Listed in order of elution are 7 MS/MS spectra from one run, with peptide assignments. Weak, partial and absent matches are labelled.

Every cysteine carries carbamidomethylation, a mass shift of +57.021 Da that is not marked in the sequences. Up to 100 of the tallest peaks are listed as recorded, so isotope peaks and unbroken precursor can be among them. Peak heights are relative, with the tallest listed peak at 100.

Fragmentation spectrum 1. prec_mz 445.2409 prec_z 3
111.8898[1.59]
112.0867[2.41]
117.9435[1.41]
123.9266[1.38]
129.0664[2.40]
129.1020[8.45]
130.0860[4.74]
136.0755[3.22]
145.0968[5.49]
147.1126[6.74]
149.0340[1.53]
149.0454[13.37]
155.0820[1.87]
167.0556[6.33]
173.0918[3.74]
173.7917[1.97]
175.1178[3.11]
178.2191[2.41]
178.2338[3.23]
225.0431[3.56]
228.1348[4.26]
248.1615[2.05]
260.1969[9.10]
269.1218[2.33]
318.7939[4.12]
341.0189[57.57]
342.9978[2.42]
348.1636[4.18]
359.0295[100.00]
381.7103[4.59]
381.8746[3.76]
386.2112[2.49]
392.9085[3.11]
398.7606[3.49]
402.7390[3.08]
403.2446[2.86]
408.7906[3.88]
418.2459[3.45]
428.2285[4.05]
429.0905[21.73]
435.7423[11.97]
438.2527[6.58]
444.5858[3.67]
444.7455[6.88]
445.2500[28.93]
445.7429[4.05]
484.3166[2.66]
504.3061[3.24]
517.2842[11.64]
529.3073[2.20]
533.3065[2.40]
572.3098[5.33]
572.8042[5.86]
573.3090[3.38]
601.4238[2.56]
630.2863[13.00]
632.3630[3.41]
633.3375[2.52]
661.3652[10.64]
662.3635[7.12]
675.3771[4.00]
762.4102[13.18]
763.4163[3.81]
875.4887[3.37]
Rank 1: ATQSALSSSRPTK
P(correct): 99%
Mods: none; Elemental formula: C54H96N18O21; Error: +0.8 ppm; Matched intensity: 20%; Cleavages seen: 7 of 12; Termini: one end was not made by the enzyme
Annotated peaks: 147.1126 y1, 248.1615 y2, 675.3771 y6, 762.4102 y7, 381.7103 y7 2+, 875.4887 y8, 438.2527 y8 2+, 517.2842 y10 2+, 173.0918 b2, 572.3098 b6, 129.1020 y1-H2O, 130.0860 y1-NH3, 572.8042 y11-NH3 2+, 155.0820 b2-H2O, 145.0968 a2, 112.0867 Imm-R-NH3, 573.3090 y11-NH3 2+ iso1, 763.4163 y7 iso1

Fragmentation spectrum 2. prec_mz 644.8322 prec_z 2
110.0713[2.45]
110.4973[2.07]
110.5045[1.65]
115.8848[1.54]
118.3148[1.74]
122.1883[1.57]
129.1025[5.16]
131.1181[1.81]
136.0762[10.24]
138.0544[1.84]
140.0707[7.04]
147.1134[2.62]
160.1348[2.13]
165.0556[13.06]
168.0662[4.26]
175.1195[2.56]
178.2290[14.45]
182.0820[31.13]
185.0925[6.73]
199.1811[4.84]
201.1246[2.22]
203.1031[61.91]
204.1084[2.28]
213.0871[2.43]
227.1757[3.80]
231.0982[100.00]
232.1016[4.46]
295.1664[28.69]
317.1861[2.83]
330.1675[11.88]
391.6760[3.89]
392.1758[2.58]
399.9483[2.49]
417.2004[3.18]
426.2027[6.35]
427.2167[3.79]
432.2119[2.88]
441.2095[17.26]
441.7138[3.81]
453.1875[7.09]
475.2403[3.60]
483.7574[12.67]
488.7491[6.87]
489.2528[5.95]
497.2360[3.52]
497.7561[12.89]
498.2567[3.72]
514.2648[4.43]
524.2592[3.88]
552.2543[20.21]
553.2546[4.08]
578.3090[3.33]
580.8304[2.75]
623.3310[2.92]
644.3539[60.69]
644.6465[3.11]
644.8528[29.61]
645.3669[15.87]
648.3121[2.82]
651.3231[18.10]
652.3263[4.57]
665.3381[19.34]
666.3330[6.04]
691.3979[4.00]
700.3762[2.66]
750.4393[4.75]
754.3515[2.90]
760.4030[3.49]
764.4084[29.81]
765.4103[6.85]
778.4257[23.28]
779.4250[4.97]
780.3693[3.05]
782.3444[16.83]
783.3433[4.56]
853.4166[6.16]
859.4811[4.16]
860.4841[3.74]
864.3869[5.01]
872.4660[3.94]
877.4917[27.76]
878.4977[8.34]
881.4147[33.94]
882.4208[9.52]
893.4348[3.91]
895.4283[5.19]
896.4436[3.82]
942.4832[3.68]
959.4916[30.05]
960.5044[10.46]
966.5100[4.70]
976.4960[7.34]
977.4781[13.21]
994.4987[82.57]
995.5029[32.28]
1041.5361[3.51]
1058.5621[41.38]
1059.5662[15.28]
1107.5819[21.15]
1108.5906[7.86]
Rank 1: TEVSNNHVLIY
P(correct): 99%
Mods: none; Elemental formula: C57H89N15O19; Error: +3.0 ppm; Matched intensity: 59%; Cleavages seen: 7 of 10; Termini: one end was not made by the enzyme
Annotated peaks: 182.0820 y1, 295.1664 y2, 872.4660 y7, 959.4916 y8, 1058.5621 y9, 231.0982 b2, 330.1675 b3, 417.2004 b4, 782.3444 b7, 391.6760 b7 2+, 881.4147 b8, 441.2095 b8 2+, 994.4987 b9, 497.7561 b9 2+, 1107.5819 b10, 1041.5361 y9-NH3, 213.0871 b2-H2O, 864.3869 b8-NH3, 976.4960 b9-H2O, 977.4781 b9-NH3, 488.7491 b9-H2O 2+, 203.1031 a2, 754.3515 a7, 853.4166 a8, 966.5100 a9, 199.1811 int. LI-CO, 227.1757 int. LI, 453.1875 int. SNNH, 110.0713 Imm-H, 136.0762 Imm-Y, 204.1084 a2 iso1, 232.1016 b2 iso1, 392.1758 b7 2+ iso1, 441.7138 b8 2+ iso1, 489.2528 b9-H2O 2+ iso1, 498.2567 b9 2+ iso1, 783.3433 b7 iso1, 882.4208 b8 iso1, 995.5029 b9 iso1, 1059.5662 y9 iso1, 1108.5906 b10 iso1

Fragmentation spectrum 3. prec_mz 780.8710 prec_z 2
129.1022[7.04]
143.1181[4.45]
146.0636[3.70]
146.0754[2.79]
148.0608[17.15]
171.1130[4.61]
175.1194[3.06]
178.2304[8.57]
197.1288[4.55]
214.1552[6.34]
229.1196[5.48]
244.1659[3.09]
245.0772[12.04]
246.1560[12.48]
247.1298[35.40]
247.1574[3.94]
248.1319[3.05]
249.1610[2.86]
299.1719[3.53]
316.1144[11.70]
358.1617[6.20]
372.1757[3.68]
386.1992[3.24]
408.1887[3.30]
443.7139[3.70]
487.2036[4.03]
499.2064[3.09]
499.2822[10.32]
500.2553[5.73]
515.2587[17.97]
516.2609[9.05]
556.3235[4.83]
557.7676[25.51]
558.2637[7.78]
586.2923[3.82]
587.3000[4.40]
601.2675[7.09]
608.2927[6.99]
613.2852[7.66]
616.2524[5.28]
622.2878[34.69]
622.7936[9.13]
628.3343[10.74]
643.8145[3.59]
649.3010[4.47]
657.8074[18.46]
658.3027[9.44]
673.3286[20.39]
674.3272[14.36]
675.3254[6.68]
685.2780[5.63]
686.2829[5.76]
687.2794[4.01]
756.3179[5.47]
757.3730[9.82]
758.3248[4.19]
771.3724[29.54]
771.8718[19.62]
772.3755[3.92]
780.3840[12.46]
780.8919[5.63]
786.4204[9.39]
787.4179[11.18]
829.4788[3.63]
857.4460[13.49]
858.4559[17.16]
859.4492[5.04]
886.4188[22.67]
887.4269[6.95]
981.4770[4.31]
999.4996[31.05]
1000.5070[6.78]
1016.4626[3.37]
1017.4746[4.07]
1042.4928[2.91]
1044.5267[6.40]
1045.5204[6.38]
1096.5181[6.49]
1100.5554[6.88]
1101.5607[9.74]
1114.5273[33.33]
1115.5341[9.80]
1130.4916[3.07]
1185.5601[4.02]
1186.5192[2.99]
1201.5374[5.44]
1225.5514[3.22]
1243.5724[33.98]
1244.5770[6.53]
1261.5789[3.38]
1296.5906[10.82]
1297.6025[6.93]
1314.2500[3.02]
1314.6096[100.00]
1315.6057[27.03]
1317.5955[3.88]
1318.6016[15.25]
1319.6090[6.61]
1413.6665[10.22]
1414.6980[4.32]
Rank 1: KQELEEELDEAVE
P(correct): 99%
Mods: none; Elemental formula: C65H105N15O29; Error: +4.6 ppm; Matched intensity: 56%; Cleavages seen: 10 of 12; Termini: one end was not made by the enzyme
Annotated peaks: 148.0608 y1, 247.1298 y2, 386.1992 b3, 499.2822 b4, 628.3343 b5, 757.3730 b6, 886.4188 b7, 443.7139 b7 2+, 999.4996 b8, 500.2553 b8 2+, 1114.5273 b9, 557.7676 b9 2+, 1243.5724 b10, 622.2878 b10 2+, 1314.6096 b11, 657.8074 b11 2+, 1413.6665 b12, 229.1196 y2-H2O, 1096.5181 b9-H2O, 1225.5514 b10-H2O, 613.2852 b10-H2O 2+, 1296.5906 b11-H2O, 649.3010 b11-NH3 2+, 143.1181 int. AV-CO, 171.1130 int. AV, 245.0772 int. DE, 316.1144 int. DEA, 358.1617 int. ELD, 372.1757 int. ELE, 487.2036 int. EELD, 248.1319 y2 iso1, 622.7936 b10 2+ iso1, 887.4269 b7 iso1, 1000.5070 b8 iso1, 1115.5341 b9 iso1, 1244.5770 b10 iso1, 1297.6025 b11-H2O iso1, 1315.6057 b11 iso1

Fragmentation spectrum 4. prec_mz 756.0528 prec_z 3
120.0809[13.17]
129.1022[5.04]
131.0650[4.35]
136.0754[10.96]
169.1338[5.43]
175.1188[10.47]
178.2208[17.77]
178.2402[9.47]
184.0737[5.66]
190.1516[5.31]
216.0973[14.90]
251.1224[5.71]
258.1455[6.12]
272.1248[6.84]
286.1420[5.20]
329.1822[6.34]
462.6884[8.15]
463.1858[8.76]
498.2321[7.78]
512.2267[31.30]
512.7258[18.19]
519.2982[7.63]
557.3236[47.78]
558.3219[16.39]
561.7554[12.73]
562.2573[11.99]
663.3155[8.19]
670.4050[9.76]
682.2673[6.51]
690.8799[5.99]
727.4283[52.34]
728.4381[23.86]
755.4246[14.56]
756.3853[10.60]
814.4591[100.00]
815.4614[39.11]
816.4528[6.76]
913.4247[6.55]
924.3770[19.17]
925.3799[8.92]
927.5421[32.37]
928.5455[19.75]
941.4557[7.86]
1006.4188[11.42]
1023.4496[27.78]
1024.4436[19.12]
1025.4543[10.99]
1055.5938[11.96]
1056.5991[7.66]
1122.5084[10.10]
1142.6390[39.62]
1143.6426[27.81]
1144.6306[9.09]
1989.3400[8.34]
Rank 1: FMQQM[Oxidation]AGNVVSQLSGLPVWR as its M+2 isotope
P(correct): 60%
Could also be: FM[Oxidation]QQMAGNVVSQLSGLPVWR as its M+2 isotope, 40%
Too few site-determining ions to place the modification firmly.
Annotated peaks for the first candidate: 175.1188 y1, 557.3236 y4, 670.4050 y5, 727.4283 y6, 814.4591 y7, 927.5421 y8, 1055.5938 y9, 1142.6390 y10, 682.2673 b5, 924.3770 b8, 1023.4496 b9, 1122.5084 b10, 519.2982 y9-H2O 2+, 1006.4188 b9-NH3, 251.1224 a2, 216.0973 int. SQ, 258.1455 int. LSG, 329.1822 int. SQL, 120.0809 Imm-F, 558.3219 y4 iso1, 728.4381 y6 iso1, 815.4614 y7 iso1, 925.3799 b8 iso1, 928.5455 y8 iso1, 1056.5991 y9 iso1, 1143.6426 y10 iso1

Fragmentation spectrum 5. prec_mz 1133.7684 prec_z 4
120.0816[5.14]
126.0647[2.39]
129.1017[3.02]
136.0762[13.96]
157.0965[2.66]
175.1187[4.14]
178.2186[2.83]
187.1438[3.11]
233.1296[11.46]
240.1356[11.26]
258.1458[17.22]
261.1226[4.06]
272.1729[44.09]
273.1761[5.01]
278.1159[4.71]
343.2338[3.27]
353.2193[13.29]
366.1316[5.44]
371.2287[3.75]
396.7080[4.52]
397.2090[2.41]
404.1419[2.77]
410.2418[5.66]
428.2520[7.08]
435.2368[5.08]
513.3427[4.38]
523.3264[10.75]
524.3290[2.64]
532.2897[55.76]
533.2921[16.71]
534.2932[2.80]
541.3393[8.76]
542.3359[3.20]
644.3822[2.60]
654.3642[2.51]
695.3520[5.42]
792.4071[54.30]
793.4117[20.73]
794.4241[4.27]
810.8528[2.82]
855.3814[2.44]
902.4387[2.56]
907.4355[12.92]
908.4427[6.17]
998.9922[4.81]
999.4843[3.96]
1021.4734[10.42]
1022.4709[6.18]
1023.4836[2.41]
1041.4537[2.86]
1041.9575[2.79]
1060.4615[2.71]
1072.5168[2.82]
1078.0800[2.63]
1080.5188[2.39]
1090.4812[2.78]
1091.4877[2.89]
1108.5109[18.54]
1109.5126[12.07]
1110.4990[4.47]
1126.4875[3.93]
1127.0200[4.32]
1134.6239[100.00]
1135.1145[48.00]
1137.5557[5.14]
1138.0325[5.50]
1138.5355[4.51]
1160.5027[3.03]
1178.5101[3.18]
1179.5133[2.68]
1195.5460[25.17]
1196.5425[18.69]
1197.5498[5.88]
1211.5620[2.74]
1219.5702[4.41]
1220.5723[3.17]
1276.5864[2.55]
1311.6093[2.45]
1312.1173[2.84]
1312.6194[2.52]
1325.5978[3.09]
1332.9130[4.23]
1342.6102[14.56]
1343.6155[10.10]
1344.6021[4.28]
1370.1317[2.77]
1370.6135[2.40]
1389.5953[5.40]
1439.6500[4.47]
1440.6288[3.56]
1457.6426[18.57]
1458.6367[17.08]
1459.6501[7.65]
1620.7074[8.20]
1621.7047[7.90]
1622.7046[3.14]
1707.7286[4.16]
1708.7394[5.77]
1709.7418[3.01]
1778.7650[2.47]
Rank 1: GVTIGIM[Oxidation]DDGIDYLHPDLAYNYNADASYDFSSNDPYPYPR as its M+1 isotope
P(correct): 45%
Could also be: GVTIGIMDDGIDYLHP[Oxidation]DLAYNYNADASYDFSSNDPYPYPR as its M+1 isotope, 30%; GVTIGIM[Oxidation]DDGIDYLHPDLAYN[Deamidated]YNADASYDFSSNDPYPYPR, 5%; GVTIGIM[Oxidation]DDGIDYLHPDLAYNYN[Deamidated]ADASYDFSSNDPYPYPR, 5%; anything else, 15%
Annotated peaks for the first candidate: 175.1187 y1, 272.1729 y2, 435.2368 y3, 532.2897 y4, 695.3520 y5, 792.4071 y6, 396.7080 y6 2+, 907.4355 y7, 1021.4734 y8, 1108.5109 y9, 1195.5460 y10, 1342.6102 y11, 1457.6426 y12, 1620.7074 y13, 810.8528 y13 2+, 1707.7286 y14, 1778.7650 y15, 1178.5101 y20 2+, 157.0965 b2, 258.1458 b3, 371.2287 b4, 428.2520 b5, 541.3393 b6, 1090.4812 y9-H2O, 1091.4877 y9-NH3, 1325.5978 y11-NH3, 1439.6500 y12-H2O, 1440.6288 y12-NH3, 240.1356 b3-H2O, 353.2193 b4-H2O, 410.2418 b5-H2O, 523.3264 b6-H2O, 129.1017 a2, 343.2338 a4, 513.3427 a6, 233.1296 int. PY-CO, 261.1226 int. PY, 278.1159 int. YN, 366.1316 int. SYD, 397.2090 int. PDLA, 404.1419 int. SSND, 120.0816 Imm-F, 136.0762 Imm-Y, 273.1761 y2 iso1, 524.3290 b6-H2O iso1, 533.2921 y4 iso1, 534.2932 y4 iso2, 793.4117 y6 iso1, 908.4427 y7 iso1, 1022.4709 y8 iso1, 1109.5126 y9 iso1, 1196.5425 y10 iso1, 1197.5498 y10 iso2, 1343.6155 y11 iso1, 1458.6367 y12 iso1, 1459.6501 y12 iso2, 1621.7047 y13 iso1, 1622.7046 y13 iso2, 1708.7394 y14 iso1, 1709.7418 y14 iso2

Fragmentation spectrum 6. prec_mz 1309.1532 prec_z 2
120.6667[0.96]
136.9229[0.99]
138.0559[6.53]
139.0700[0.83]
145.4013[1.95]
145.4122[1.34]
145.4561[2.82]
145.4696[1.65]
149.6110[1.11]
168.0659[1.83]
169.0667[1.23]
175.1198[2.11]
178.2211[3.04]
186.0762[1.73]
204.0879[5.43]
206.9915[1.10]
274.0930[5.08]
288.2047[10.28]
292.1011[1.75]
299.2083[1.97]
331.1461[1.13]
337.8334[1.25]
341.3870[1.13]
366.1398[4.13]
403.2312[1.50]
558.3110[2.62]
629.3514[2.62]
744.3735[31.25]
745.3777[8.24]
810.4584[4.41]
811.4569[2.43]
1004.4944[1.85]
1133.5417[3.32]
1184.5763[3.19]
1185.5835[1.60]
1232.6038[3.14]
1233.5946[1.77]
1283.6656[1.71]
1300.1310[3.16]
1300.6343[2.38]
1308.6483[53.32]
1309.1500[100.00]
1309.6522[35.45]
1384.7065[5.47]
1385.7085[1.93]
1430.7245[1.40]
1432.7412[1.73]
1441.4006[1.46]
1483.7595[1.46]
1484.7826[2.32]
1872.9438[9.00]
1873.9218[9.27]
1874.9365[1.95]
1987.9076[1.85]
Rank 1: KGICVADPYEVTVMQDFFIDLR as its M+1 isotope
P(correct): 99%
Mods: only the fixed ones; Elemental formula: C118H182N28O35S2; Matched intensity: 82%; Cleavages seen: 13 of 21
Annotated peaks: 175.1198 y1, 288.2047 y2, 403.2312 y3, 810.4584 y6, 1184.5763 y9, 1283.6656 y10, 1384.7065 y11, 1483.7595 y12, 1872.9438 y15, 299.2083 b3, 558.3110 b5, 629.3514 b6, 744.3735 b7, 1004.4944 b9, 1133.5417 b10, 1232.6038 b11, 1432.7412 b13, 1300.1310 precursor-NH3 2+, 1308.6483 precursor 2+, 331.1461 int. GIC, 745.3777 b7 iso1, 811.4569 y6 iso1, 1185.5835 y9 iso1, 1300.6343 precursor-NH3 2+ iso1, 1309.1500 precursor 2+ iso1, 1309.6522 precursor 2+ iso2, 1385.7085 y11 iso1

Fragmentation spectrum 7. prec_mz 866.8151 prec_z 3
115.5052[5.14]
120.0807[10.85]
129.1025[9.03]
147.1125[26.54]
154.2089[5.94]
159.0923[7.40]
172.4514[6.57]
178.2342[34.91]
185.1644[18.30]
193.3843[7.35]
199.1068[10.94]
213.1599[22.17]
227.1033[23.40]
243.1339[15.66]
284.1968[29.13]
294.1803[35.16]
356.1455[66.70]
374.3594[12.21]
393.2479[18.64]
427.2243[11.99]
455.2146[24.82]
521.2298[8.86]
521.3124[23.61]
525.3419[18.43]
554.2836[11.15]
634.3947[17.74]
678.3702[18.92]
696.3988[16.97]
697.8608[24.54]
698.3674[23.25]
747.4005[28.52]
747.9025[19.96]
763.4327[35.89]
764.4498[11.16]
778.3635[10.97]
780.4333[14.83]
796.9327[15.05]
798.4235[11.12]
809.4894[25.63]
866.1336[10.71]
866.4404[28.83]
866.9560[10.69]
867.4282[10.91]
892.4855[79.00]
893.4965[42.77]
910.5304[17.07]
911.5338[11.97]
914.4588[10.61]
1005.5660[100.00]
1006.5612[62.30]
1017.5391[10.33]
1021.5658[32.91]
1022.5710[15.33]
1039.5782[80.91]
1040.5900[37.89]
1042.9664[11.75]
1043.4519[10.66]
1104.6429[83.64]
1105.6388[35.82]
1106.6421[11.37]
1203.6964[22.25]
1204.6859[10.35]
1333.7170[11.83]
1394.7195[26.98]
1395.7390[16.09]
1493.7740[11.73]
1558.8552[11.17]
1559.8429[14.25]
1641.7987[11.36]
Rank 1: VIALQGGGLTEPEEVVLEELQVFK as its M+1 isotope
P(correct): 99%
Mods: none; Elemental formula: C118H193N27O38; Matched intensity: 72%; Cleavages seen: 17 of 23
Annotated peaks: 147.1125 y1, 294.1803 y2, 393.2479 y3, 521.3124 y4, 634.3947 y5, 763.4327 y6, 892.4855 y7, 1005.5660 y8, 1104.6429 y9, 1203.6964 y10, 1558.8552 y13, 213.1599 b2, 284.1968 b3, 525.3419 b5, 696.3988 b8, 809.4894 b9, 910.5304 b10, 1039.5782 b11, 1394.7195 b14, 1493.7740 b15, 129.1025 y1-H2O, 1021.5658 b11-H2O, 185.1644 a2, 199.1068 int. EP-CO, 227.1033 int. EP, 243.1339 int. LE, 356.1455 int. EPE, 455.2146 int. PEEV, 554.2836 int. PEEVV, 120.0807 Imm-F, 893.4965 y7 iso1, 911.5338 b10 iso1, 1006.5612 y8 iso1, 1022.5710 b11-H2O iso1, 1040.5900 b11 iso1, 1105.6388 y9 iso1, 1106.6421 y9 iso2

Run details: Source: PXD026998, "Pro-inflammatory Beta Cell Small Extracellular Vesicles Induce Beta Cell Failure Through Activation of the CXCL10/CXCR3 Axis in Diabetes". This one is from Mus musculus. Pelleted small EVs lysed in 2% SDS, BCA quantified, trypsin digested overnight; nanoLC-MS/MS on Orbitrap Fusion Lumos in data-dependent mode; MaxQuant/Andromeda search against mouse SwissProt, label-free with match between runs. Conditions of this sample: strain: MIN6; material: small extracellular vesicles from beta cells. The protein sample was treated with trypsin for digestion. The measurements used Orbitrap Fusion Lumos as the mass spectrometer and HCD for fragmentation.